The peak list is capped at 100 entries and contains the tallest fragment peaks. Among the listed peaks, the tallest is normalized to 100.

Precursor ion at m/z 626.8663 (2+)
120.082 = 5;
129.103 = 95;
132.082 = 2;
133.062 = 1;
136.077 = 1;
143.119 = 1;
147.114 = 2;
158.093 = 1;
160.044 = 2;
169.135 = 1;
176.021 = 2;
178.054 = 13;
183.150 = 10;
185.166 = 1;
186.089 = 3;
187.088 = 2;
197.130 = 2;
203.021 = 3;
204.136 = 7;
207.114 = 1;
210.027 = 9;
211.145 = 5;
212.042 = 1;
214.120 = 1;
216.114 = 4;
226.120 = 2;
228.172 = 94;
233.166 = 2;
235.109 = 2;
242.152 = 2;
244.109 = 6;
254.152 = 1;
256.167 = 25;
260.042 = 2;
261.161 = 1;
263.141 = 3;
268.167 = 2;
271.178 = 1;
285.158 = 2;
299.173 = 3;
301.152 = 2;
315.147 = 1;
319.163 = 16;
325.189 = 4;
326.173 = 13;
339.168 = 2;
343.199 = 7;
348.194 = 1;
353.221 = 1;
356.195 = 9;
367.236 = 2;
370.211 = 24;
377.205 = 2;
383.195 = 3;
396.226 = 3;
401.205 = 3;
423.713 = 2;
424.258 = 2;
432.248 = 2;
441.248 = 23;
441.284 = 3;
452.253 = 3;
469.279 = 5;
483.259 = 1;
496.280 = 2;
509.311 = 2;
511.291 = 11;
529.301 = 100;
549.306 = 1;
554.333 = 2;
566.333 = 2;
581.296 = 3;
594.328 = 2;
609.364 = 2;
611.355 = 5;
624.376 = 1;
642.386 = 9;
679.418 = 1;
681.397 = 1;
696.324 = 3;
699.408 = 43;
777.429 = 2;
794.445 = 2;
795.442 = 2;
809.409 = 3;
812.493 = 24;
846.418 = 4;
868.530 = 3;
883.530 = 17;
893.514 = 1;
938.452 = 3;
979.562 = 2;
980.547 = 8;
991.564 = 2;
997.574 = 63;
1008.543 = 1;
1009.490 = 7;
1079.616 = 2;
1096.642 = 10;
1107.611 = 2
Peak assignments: 147.114 [y1+ +K], 204.136 [y2+ +G], 319.163 [y3+ +D], 432.248 [y4+ +I], 529.301 [y5+ +P], 642.386 [y6+ +L], 699.408 [y7+ +G], 812.493 [y8+ +L], 883.530 [y9+ +A], 997.574 [y10+ +N], 1096.642 [y11+ +V], 256.167 [b2+ +(+57.02)-VV], 370.211 [b3+ +N], 441.248 [b4+ +A], 554.333 [b5+ +L], 611.355 [b6+ +G], 301.152 [y3-H2O+], 511.291 [y5-H2O+], 624.376 [y6-H2O+], 681.397 [y7-H2O+], 979.562 [y10-H2O+], 980.547 [y10-NH3+], 1079.616 [y11-NH3+], 594.328 [b6-NH3+], 129.103 [a1+], 228.172 [a2+], 158.093 [internal-NA-CO], 183.150 [internal-LP-CO], 186.089 [internal-NA], 211.145 [internal-LP], 214.120 [internal-VN], 242.152 [internal-ALG], 268.167 [internal-GLP], 285.158 [internal-VNA], 299.173 [internal-NAL], 326.173 [internal-PID], 356.195 [internal-NALG], 383.195 [internal-PIDG]
Top hit: (+57.02)-VVNALGLPIDGK - probable
Theoretical neutral mass: 1251.7187 Da; Precursor error: -0.5 ppm; Protein match: ATP synthase subunit alpha (atpA, Q1Q3H2); Protein positions: 107-118; Species: Kuenenia stuttgartiensis; Measured neutral mass: 1251.718 Da

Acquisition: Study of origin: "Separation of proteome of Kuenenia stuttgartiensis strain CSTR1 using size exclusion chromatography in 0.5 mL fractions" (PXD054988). Sampled organism(s): Candidatus Kuenenia stuttgartensis. Recorded for this sample: run type: fraction series; strain: CSTR1; material: cell extract; extract: size exclusion fraction F3 (0.5 mL); fraction: F3. enzyme=trypsin. The mass spectrometer used was Orbitrap Fusion, with HCD as the fragmentation method.